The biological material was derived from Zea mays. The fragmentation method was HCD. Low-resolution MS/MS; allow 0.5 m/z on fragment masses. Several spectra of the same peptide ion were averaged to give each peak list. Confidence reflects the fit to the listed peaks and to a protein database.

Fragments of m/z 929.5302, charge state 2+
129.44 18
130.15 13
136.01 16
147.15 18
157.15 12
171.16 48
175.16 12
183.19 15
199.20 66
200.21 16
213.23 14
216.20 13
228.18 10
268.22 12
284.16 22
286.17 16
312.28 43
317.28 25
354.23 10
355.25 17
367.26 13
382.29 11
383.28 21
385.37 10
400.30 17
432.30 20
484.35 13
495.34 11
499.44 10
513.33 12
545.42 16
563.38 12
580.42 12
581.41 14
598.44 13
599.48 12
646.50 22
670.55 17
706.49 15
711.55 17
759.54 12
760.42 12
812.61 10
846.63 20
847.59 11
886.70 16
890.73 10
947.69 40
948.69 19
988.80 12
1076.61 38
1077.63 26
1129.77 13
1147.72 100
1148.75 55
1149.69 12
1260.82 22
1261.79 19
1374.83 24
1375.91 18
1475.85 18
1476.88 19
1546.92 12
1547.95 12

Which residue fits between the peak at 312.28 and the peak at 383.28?
The spacing comes out at 71.00. That corresponds to alanine (A), residue mass 71.04.

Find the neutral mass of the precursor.
Subtract 1.00728 from the m/z and multiply the result by 2: 1857.046 Da.

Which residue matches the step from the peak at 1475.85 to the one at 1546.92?
The distance between the peaks is 71.07, which fits the residue mass of alanine (A), 71.04.

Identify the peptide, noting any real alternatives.
VVLATNIAETSLTIDGIK
How sure: 99%

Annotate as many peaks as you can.
y1 147.15 | y3 317.28 | y4 432.30 | y5 545.42 | y6 646.50 | y7 759.54 | y8 846.63 | y9 947.69 | y10 1076.61 | y11 1147.72 | y12 1260.82 | y13 1374.83 | y14 1475.85 | y15 1546.92 | b2 199.20 | b3 312.28 | b4 383.28 | b5 484.35 | b6 598.44 | b7 711.55 | y1-NH3 130.15 | b6-H2O 580.42 | b6-NH3 581.41 | a2 171.16 | a4 355.25 | y8 M+1 847.59 | y9 M+1 948.69 | y10 M+1 1077.63 | y11 M+1 1148.75 | y12 M+1 1261.79 | y13 M+1 1375.91 | y14 M+1 1476.88 | y15 M+1 1547.95

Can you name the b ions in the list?
b2, b3, b4, b5, b6 and b7.